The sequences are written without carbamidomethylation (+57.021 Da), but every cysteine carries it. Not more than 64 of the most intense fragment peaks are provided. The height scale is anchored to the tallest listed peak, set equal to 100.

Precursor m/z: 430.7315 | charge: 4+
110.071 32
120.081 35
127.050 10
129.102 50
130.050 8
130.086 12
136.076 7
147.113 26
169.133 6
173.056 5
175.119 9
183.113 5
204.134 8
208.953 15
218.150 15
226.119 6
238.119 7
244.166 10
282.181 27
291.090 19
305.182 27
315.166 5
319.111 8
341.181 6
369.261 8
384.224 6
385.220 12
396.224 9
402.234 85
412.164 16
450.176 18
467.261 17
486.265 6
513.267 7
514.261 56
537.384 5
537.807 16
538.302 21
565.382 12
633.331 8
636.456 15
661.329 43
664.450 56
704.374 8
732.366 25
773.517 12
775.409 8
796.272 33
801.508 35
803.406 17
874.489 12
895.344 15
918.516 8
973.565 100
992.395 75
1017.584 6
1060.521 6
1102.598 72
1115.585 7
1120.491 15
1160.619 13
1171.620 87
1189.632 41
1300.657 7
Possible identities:
#1 VLRPVVHGDESEPSAK, 99%
Error: +1.0 ppm
Intensity explained: 52%
Residues the ladder does not order: V1-R3, P4-V5, G8-D9
Identified fragments: b9 (973.565) | b11-H2O (1171.620) | y4 (402.234) | b10 (1102.598) | b6 (664.450) | y1-H2O (129.102) | b11 (1189.632) | b7 (801.508) | immonium H (110.071) | y3 (305.182) | y1 (147.113) | a6 (636.456) | y2 (218.150) | b5 (565.382) | y1-NH3 (130.086) | a7 (773.517) | b3 (369.261) | y5-H2O (513.267) | b12-H2O (1300.657) | y4-H2O (384.224) | int(GD) (173.056) | a5 (537.384)

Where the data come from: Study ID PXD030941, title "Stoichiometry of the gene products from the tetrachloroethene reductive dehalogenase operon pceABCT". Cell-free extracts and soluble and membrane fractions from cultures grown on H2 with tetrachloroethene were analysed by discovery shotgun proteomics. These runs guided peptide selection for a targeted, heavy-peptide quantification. Protease: trypsin. The measurements were made on Orbitrap Exploris 480.